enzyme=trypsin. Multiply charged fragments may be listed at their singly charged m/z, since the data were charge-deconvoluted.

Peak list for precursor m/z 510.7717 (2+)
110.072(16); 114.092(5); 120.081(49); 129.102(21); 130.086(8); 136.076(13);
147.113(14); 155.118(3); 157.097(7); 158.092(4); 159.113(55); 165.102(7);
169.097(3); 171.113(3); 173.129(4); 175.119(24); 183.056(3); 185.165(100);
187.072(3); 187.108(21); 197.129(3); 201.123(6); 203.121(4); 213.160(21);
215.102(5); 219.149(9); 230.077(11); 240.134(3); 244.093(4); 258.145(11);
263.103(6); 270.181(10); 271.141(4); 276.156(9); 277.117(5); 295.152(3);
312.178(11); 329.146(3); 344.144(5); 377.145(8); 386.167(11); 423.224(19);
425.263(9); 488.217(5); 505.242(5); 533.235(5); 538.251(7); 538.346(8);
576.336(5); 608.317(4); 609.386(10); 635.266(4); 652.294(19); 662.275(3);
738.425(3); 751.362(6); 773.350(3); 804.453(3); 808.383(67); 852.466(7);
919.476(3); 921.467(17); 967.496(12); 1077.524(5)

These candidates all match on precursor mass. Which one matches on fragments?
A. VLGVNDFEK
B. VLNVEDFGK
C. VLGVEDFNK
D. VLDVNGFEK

The peptide is VLGVNDFEK (A). The number of matched b and y ions is 10 for A, 4 for B, 7 for C and 6 for D.

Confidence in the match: 99%
Fragment annotation: Imm-F at 120.081, y1-18 at 129.102, y1-17 at 130.086, y1 at 147.113, internal-GV at 157.097, internal-LG at 171.113, a2 at 185.165, b2 at 213.160, internal-ND at 230.077, y2-18 at 258.145, internal-DF at 263.103, b3 at 270.181, internal-GVN at 271.141, y2 at 276.156, internal-FE at 277.117, internal-VND at 329.146, internal-NDF at 377.145, internal-GVND at 386.167, y3 at 423.224, y4 at 538.251, y5-17 at 635.266, y5 at 652.294, y6 at 751.362, y7 at 808.383, y8 at 921.467